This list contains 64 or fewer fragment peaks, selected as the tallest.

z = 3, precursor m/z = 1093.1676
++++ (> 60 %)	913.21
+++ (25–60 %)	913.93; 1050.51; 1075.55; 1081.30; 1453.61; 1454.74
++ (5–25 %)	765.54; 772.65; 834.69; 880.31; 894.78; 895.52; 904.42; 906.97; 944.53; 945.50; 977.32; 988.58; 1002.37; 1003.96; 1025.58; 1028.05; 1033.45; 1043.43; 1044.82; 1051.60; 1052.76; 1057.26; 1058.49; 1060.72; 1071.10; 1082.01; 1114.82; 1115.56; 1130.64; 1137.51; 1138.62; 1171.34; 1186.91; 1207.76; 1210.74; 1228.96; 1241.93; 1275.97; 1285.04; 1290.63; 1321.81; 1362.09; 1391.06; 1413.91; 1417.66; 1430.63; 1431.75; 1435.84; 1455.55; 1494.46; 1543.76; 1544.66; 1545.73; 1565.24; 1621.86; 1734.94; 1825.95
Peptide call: AFQM(+15.99)DNVDISSTQPAIINADSYDSSASTNAK 0.90
Modifications: oxidation on M4
Explained intensity: 54%
Order taken from the database: A1-V7, S11-T12, P14-A15, N18-D20, S24-K31
Marked peaks: 765.54: y8; 772.65: y15++; 880.31: y9; 913.21: y18++; 977.32: y19++; 1025.58: y10-H2O; 1033.45: b9-NH3; 1043.43: y10; 1050.51: b9; 1051.60: b9 13C; 1071.10: y21++; 1114.82: y22++; 1130.64: y11; 1137.51: b10; 1138.62: b10 13C; 1171.34: y23++; 1228.96: y24++; 1430.63: y14; 1431.75: y14 13C; 1453.61: b13; 1454.74: b13 13C; 1543.76: y15; 1544.66: y15 13C; 1621.86: b15; 1734.94: b16

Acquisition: The study's record names Bathymodiolus thermophilus and Bathymodiolus azoricus. The sample: material: gill tissue. The protease here was trypsin. Fragment masses are of low resolution, good to about 0.5 m/z.